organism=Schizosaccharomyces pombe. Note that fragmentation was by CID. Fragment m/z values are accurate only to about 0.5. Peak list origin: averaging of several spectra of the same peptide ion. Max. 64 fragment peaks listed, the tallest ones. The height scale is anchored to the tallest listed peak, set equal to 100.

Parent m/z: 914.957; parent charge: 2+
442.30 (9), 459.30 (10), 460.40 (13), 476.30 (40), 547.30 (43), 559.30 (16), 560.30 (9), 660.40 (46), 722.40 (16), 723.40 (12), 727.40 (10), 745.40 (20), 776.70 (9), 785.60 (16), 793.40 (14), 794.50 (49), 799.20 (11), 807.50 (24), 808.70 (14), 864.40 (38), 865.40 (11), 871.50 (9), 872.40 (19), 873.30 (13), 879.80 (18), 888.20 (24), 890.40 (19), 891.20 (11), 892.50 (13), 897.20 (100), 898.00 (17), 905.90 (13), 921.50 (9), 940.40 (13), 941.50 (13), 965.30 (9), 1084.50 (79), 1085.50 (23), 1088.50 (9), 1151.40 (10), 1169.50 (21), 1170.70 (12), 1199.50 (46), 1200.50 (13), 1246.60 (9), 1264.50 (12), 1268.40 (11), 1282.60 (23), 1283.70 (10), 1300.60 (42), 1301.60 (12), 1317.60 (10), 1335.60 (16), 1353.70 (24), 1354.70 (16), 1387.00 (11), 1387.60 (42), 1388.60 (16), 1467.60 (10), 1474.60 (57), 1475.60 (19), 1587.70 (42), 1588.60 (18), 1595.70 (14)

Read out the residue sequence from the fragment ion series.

Since the precursor at m/z 914.957 has charge 2+, its neutral mass is 1827.899 Da.

Start at 19.018 (water plus a proton) and follow the y series from the C-terminus:
y 476.30: +457.28 = a gap that this step does not resolve
y 547.30: +71.00 = A
y 660.40: +113.10 = L/I
y 807.50: +147.10 = F
y 864.40: +56.90 = G
y 921.50: +57.10 = G
y 1084.50: +163.00 = Y
y 1199.50: +115.00 = D
y 1300.60: +101.10 = T
y 1387.60: +87.00 = S
y 1474.60: +87.00 = S
y 1587.70: +113.10 = L/I
From the final y ion to the full peptide (MH+): 241.21 = tentatively K/Q + L/I, order unknown

b ladder, read from the N-terminal end, beginning with a proton (1.007):
b 442.30: +441.29 = a gap that this step does not resolve
b 745.40: +303.10 = tentatively F + R, or M(+15.99) + R, order unknown
b 965.30: +219.90 = tentatively G + Y, order unknown
b 1169.50: +204.20 = tentatively C + T, or F + G, or G + M(+15.99), order unknown
b 1282.60: +113.10 = L/I
b 1353.70: +71.10 = A
b 1467.60: +113.90 = N
b 1595.70: +128.10 = K/Q
Whole peptide (MH+, less water) minus the last b ion: 215.20 = tentatively K/Q + S, or N + T, order unknown

Sequence with mass gaps: <gap 241.21>LSSTDYGGFLAN(K/Q)<gap 215.20>. L is written for L/I.

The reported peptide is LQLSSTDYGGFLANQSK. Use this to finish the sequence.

LQ accounts for the 241.21 gap (calc. 241.143).
SK accounts for the 215.20 gap (calc. 215.127).
The peptide's calculated mass is 1827.900 Da.

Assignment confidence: confident, 99%
Fragment annotation: b4+ 442.30 | y4+ 476.30 | y5+ 547.30 | y6+ 660.40 | b7-H2O+ 727.40 | b7+ 745.40 | y15++ 794.50 | y7+ 807.50 | y8+ 864.40 | y8+ isotope 865.40 | b8-H2O+ 890.40 | precursor-H2O++ 905.90 | y9+ 921.50 | b9+ 965.30 | y10+ 1084.50 | y10+ isotope 1085.50 | b11+ 1169.50 | b11+ isotope 1170.70 | y11+ 1199.50 | y11+ isotope 1200.50 | b12-H2O+ 1264.50 | b12+ 1282.60 | b12+ isotope 1283.70 | y12+ 1300.60 | y12+ isotope 1301.60 | b13-H2O+ 1335.60 | b13+ 1353.70 | b13+ isotope 1354.70 | y13+ 1387.60 | y13+ isotope 1388.60 | b14+ 1467.60 | y14+ 1474.60 | y14+ isotope 1475.60 | y15+ 1587.70 | y15+ isotope 1588.60 | b15+ 1595.70